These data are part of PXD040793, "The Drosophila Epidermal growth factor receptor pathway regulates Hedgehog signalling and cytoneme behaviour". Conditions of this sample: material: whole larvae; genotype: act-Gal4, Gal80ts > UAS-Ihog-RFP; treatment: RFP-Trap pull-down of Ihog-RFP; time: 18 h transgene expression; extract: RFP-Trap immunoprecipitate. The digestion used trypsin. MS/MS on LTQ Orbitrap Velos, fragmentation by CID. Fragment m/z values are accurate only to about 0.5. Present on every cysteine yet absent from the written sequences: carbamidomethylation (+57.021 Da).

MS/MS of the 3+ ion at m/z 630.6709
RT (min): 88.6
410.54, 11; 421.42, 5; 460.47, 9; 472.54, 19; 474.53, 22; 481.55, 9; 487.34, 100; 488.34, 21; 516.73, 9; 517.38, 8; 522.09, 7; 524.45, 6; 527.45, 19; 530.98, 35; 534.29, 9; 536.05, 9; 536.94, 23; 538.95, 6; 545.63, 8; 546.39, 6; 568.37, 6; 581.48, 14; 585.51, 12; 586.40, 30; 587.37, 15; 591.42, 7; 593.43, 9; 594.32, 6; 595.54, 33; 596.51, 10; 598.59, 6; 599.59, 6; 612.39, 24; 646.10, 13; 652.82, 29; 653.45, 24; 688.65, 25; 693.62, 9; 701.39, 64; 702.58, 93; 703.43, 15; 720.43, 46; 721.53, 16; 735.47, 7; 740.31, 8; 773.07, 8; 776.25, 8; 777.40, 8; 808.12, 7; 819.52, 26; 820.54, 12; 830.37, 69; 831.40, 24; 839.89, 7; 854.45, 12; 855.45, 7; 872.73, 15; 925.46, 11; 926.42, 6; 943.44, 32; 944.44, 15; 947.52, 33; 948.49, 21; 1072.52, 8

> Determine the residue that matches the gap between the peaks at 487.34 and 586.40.
Gap 99.06: valine (V), residue mass 99.07.

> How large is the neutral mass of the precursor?
The neutral mass is 1888.991 Da, from (m/z − 1.00728) × 3.

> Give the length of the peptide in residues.
Peptide length = 17 residues.

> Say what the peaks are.
410.54 b8 2+; 421.42 b4; 472.54 y8 2+; 474.53 b9 2+; 487.34 y4; 488.34 y4 isotope; 530.98 b10 2+; 534.29 b5; 568.37 y5-H2O; 586.40 y5; 587.37 y5 isotope; 591.42 b6; 595.54 b11 2+; 652.82 b12 2+; 701.39 y6; 702.58 b13 2+; 720.43 b7; 721.53 b7 isotope; 735.47 y13 2+; 808.12 b15 2+; 819.52 b8; 830.37 y7; 831.40 y7 isotope; 872.73 b16 2+; 943.44 y8; 944.44 y8 isotope; 947.52 b9; 948.49 b9 isotope

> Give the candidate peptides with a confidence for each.
LHAVLGEVQLEDVPNEK
Confidence in the match: 0.99

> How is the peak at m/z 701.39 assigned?
The peak at m/z 701.39 is the ion y6, which here means the last 6 residues (DVPNEK), charge 1+.

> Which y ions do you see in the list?
y4, y5, y6, y7, y8 and y13.